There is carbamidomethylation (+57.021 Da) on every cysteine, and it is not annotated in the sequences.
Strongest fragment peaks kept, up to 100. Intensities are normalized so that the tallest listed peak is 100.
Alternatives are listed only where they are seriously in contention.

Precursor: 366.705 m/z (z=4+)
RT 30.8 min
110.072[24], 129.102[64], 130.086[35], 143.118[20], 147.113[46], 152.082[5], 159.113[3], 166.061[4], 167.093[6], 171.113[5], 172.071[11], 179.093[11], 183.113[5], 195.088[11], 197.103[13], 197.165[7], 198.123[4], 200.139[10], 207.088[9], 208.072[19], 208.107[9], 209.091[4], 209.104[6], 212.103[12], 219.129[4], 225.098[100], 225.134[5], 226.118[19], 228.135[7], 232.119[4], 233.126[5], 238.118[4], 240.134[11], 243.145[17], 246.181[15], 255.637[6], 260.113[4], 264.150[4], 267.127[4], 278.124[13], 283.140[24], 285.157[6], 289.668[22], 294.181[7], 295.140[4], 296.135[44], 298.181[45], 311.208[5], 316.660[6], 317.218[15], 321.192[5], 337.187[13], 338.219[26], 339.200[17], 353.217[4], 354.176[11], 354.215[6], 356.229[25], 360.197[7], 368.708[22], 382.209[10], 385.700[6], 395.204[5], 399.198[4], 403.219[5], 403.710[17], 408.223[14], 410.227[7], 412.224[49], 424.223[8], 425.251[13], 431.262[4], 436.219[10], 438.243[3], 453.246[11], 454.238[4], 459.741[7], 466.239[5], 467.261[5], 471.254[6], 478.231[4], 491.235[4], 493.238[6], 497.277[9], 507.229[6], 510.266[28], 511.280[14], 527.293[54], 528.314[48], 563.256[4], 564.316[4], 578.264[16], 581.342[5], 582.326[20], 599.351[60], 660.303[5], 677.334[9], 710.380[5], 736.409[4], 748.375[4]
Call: KNLDGISHAPNAVK (very strong, 99%)
Chemical formula: C63H106N20O20; Monoisotopic mass: 1462.7892 Da; Share of listed intensity explained: 67%; Taxon: Homo sapiens; Neutral mass: 1462.791 Da; Order not shown by the fragments: K1-N2, G5-I6
Identified fragments:
- H immonium, 110.07
- y1-H2O+, 129.10
- y1-NH3+, 130.09
- int GI-CO, 143.12
- y1+, 147.11
- y3++, 159.11
- int GI, 171.11
- int SH-CO, 197.10
- int NL-CO, 200.14
- int SH-H2O, 207.09
- int HA, 209.10
- int PN, 212.10
- int SH, 225.10
- b2-H2O+, 225.13
- b2-NH3+, 226.12
- int NL, 228.14
- b2+, 243.15
- y2+, 246.18
- b5-H2O++, 255.64
- int SHA-H2O, 278.12
- int APN, 283.14
- int NAV, 285.16
- int SHA, 296.14
- y3+, 317.22
- b3-H2O+, 338.22
- b3-NH3+, 339.20
- int APNA, 354.18
- b3+, 356.23
- y7-NH3++, 360.20
- y7++, 368.71
- int PNAV, 382.21
- int GISH, 395.20
- y8-H2O++, 403.22
- y8-NH3++, 403.71
- y8++, 412.22
- b8-H2O++, 424.22
- y4+, 431.26
- b4-H2O+, 453.25
- b9-H2O++, 459.74
- b4+, 471.25
- y10++, 497.28
- b5-H2O+, 510.27
- y5+, 528.31
- y6-NH3+, 582.33
- y6+, 599.35
- b7-H2O+, 710.38
- y7+, 736.41

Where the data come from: organism=Homo sapiens. Fragmented using HCD.